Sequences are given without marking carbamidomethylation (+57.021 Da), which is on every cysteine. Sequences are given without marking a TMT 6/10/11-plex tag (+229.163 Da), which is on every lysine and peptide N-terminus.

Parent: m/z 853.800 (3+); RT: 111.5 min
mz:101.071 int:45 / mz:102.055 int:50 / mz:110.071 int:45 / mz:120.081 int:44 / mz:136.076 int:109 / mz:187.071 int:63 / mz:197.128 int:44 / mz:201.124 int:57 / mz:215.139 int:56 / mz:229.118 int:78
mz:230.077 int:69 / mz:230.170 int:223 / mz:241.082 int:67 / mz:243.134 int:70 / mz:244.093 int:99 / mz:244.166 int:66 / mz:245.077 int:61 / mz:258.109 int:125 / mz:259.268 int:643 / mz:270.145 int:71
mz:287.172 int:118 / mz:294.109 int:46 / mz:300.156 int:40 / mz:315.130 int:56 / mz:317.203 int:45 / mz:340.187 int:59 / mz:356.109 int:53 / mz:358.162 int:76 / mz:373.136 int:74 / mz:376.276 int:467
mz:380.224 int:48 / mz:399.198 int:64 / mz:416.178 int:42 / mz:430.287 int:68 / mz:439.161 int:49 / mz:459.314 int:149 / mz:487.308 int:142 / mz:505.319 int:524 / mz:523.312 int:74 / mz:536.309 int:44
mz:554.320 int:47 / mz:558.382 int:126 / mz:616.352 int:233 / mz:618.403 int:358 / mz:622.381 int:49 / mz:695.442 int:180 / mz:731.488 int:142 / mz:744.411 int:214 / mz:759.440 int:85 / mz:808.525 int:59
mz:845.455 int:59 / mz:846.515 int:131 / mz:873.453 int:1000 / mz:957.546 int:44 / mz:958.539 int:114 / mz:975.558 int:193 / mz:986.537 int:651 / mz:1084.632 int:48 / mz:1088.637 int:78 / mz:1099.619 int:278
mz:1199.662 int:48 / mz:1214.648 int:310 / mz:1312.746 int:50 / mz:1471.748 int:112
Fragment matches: y1 +K (376.276); y2 +E (505.319); y3 +I (618.403); y4 +L (731.488); y5 +D (846.515); y6 +E (975.558); y7 +I (1088.637); b1 +S (317.203); b2 +L (430.287); b3 +G (487.308); b4 +E (616.352); b5 +Q (744.411); b6 +E (873.453); b7 +L (986.537); b8 +L (1099.619); b9 +D (1214.648); b11 +QE (1471.748); y6-H2O (957.546); y6-NH3 (958.539); y7-NH3++ (536.309); a3 (459.314); a6 (845.455); GE internal (187.071); LD-CO internal (201.124); EL-CO internal (215.139); LD internal (229.118); EL internal (243.134); DQ internal (244.093); ED internal (245.077); EQ internal (258.109); LGE internal (300.156); GEQ internal (315.130); IED internal (358.162); DQE internal (373.136); immonium Q (101.071); immonium E (102.055); whole tag (230.170)
ID: SLGEQELLDQEIEDLIEK [99%]
Modified residues: only the fixed ones; Share of listed intensity explained: 73%; Cleavages seen: 16 of 17; Source protein: Cysteine--tRNA ligase (cysS, Q06752); Species: Bacillus subtilis

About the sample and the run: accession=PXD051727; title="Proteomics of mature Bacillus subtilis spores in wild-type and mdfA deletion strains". The sample was prepared from Bacillus subtilis PY79. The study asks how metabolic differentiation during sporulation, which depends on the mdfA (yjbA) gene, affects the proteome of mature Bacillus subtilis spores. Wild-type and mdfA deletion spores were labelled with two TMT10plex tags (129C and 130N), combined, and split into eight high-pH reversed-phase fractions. Digestion protease: trypsin. Measurements were performed with Orbitrap Fusion as the instrument.